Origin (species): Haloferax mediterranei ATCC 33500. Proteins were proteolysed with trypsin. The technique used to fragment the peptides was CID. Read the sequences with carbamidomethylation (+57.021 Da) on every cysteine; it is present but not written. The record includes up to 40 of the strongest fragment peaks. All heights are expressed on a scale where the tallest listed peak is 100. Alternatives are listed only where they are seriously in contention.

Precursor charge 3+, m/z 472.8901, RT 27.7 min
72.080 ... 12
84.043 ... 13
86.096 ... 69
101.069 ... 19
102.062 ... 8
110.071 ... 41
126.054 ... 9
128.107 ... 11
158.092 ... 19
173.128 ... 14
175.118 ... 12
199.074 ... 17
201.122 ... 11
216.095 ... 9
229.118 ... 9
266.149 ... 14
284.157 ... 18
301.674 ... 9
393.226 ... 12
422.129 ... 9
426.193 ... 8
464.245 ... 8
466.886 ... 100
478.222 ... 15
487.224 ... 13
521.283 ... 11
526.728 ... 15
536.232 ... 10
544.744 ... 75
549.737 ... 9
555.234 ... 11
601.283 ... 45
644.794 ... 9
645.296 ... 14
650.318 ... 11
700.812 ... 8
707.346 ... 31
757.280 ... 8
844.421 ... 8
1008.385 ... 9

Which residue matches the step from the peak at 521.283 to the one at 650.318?
They sit 129.035 apart, and that matches glutamate (E) (residue mass 129.043).

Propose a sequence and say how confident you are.
1. QSIDEHGEGAAFR | 99%

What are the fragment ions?
precursor-18(3+) 466.886 | y10(2+) 544.744 | imm L/I 86.096 | y11(2+) 601.283 | imm H 110.071 | y7 707.346 | y1-17 158.092 | a1 101.069 | b2-17 199.074 | y9-18(2+) 478.222 | y12(2+) M+1 645.296 | SI-28 internal 173.128 | y9(2+) 487.224 | imm E-18 84.043 | y3 393.226 | y1 175.118 | SI internal 201.122 | b5-18 555.234 | y6 650.318 | y5 521.283 | y10-17(2+) 536.232 | y12(2+) 644.794 | b2 216.095 | ID internal 229.118 | y8 844.421 | b4-18 426.193